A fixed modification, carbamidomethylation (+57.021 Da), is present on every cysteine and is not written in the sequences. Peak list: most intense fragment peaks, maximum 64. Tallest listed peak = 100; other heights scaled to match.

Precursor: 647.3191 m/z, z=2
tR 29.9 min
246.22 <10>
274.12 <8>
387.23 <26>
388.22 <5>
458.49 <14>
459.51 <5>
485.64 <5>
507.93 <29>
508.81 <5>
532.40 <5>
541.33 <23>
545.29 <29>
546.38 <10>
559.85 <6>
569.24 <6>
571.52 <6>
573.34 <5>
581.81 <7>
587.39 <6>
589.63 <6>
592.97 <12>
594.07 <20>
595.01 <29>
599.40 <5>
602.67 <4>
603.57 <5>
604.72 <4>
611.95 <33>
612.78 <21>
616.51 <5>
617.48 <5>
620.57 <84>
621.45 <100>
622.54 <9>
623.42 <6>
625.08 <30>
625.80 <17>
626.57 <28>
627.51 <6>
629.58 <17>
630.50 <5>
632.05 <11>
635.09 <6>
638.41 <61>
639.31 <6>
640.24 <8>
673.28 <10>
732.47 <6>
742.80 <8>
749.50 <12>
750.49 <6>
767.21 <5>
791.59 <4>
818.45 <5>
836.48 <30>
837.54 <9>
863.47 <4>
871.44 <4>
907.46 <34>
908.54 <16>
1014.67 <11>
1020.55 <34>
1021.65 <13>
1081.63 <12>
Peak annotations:
545.29 → y4
673.28 → y5
836.48 → y6
907.46 → y7
1020.55 → y8
274.12 → b2
387.23 → b3
458.49 → b4
621.45 → b5
749.50 → b6
732.47 → b6-17
246.22 → a2
638.41 → p-18(2+)
388.22 → b3 isotope
459.51 → b4 isotope
546.38 → y4 isotope
622.54 → b5 isotope
750.49 → b6 isotope
837.54 → y6 isotope
908.54 → y7 isotope
1021.65 → y8 isotope
Candidates, best first:
1) CLLAYQPWDK (confidence 99%)
Matched intensity: 46%
Bond coverage: 5 of 9

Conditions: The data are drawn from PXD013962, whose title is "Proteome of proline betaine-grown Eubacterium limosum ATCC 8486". The sample under study is from Eubacterium limosum. Sample details: strain: ATCC 8486; material: cells; medium: defined medium with 50 mM proline betaine; treatment: growth substrate proline betaine. Proteolysis was carried out with trypsin. Source instrument: Orbitrap Fusion. Fragment masses are of low resolution, good to about 0.5 m/z.